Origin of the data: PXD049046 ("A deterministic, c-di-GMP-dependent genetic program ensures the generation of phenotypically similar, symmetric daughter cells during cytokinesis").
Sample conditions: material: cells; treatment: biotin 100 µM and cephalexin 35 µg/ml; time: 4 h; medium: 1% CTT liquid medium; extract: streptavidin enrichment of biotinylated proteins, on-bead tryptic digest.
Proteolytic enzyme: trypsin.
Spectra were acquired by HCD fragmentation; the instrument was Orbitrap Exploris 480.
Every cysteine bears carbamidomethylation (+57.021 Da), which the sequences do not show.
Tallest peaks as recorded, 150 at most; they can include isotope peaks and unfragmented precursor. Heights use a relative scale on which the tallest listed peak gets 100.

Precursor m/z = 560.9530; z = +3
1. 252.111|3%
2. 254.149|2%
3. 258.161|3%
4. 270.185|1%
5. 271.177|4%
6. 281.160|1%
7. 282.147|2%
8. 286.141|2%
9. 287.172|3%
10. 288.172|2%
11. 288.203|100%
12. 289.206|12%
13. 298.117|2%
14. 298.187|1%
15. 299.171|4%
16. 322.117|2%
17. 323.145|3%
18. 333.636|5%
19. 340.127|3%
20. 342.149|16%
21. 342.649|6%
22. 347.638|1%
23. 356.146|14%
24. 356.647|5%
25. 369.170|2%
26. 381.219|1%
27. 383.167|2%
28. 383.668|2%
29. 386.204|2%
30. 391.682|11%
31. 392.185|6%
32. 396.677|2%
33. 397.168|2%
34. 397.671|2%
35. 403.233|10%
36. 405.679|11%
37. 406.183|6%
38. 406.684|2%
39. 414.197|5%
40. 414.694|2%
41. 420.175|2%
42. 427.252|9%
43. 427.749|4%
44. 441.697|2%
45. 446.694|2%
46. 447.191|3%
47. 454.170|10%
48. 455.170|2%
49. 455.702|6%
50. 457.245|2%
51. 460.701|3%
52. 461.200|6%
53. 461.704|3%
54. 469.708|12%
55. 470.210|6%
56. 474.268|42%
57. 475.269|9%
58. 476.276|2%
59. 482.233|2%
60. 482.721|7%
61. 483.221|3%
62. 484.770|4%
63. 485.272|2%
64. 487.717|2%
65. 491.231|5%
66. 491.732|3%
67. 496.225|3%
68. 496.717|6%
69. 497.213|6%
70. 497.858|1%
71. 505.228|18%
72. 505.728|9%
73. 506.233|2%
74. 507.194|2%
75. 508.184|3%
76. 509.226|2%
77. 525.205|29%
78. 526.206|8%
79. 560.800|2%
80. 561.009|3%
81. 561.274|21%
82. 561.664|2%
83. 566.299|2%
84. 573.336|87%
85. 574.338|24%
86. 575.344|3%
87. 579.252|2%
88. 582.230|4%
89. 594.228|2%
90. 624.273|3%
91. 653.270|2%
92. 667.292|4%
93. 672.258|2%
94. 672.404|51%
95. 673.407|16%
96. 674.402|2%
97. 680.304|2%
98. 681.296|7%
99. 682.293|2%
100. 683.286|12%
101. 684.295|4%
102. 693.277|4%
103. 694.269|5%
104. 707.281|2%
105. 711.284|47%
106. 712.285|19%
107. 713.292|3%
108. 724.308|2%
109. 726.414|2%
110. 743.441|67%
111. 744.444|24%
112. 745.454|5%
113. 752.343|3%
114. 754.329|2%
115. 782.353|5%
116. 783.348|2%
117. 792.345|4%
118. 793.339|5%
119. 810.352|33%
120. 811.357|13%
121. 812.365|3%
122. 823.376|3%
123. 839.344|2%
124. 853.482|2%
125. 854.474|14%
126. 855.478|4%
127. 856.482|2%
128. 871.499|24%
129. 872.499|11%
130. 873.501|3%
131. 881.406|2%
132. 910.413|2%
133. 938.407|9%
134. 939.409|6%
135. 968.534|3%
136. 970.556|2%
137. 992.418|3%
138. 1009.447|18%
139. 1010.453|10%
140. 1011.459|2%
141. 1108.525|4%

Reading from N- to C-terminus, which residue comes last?
Arginine (R).

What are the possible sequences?
SDHNAWVQAVVADLR
Est. probability: 0.99
Next best: -

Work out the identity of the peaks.
int(HN) (252.11) | y2-NH3 (271.18) | int(VAD) (286.14) | y5 2+ (287.17) | y2 (288.20) | y2 iso1 (289.21) | int(VQA) (299.17) | b3-H2O (322.12) | int(HNA) (323.15) | b3 (340.13) | b6 2+ (356.15) | b6 2+ iso1 (356.65) | y3-NH3 (386.20) | b7-H2O 2+ (396.68) | b7-NH3 2+ (397.17) | y3 (403.23) | b7 2+ (405.68) | b7 2+ iso1 (406.18) | b7 2+ iso2 (406.68) | y8-H2O 2+ (427.25) | y8-H2O 2+ iso1 (427.75) | b4 (454.17) | b4 iso1 (455.17) | y4-NH3 (457.25) | b8-H2O 2+ (460.70) | b8-NH3 2+ (461.20) | b8-NH3 2+ iso1 (461.70) | b8 2+ (469.71) | b8 2+ iso1 (470.21) | y4 (474.27) | y4 iso1 (475.27) | y4 iso2 (476.28) | b9-H2O 2+ (496.23) | b9-NH3 2+ (496.72) | a5 (497.21) | b9 2+ (505.23) | b9 2+ iso1 (505.73) | b9 2+ iso2 (506.23) | b5-H2O (507.19) | b5-NH3 (508.18) | int(HNAW) (509.23) | b5 (525.21) | b5 iso1 (526.21) | y5 (573.34) | y5 iso1 (574.34) | y5 iso2 (575.34) | y6 (672.40) | y6 iso1 (673.41) | a6 (683.29) | a6 iso1 (684.30) | b6-H2O (693.28) | b6 (711.28) | b6 iso1 (712.29) | b6 iso2 (713.29) | y7-NH3 (726.41) | y7 (743.44) | y7 iso1 (744.44) | y7 iso2 (745.45) | a7 (782.35) | b7-H2O (792.35) | b7 (810.35) | b7 iso1 (811.36) | b7 iso2 (812.37) | y8-H2O (853.48) | y8-NH3 (854.47) | y8-NH3 iso1 (855.48) | y8-NH3 iso2 (856.48) | y8 (871.50) | y8 iso1 (872.50) | y8 iso2 (873.50) | a8 (910.41) | b8 (938.41) | b8 iso1 (939.41) | b9-NH3 (992.42) | b9 (1009.45) | b9 iso1 (1010.45) | b9 iso2 (1011.46) | b10 (1108.53)

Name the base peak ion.
At m/z 288.203: y2, corresponding to the last 2 residues (LR), charge 1+.

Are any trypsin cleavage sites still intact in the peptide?
Count: 0.

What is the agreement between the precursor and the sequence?
A theoretical m/z of 560.9533 puts the error at -0.5 ppm.

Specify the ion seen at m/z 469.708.
m/z 469.708 is due to b8 2+, that is, the first 8 residues (SDHNAWVQ), charge 2+.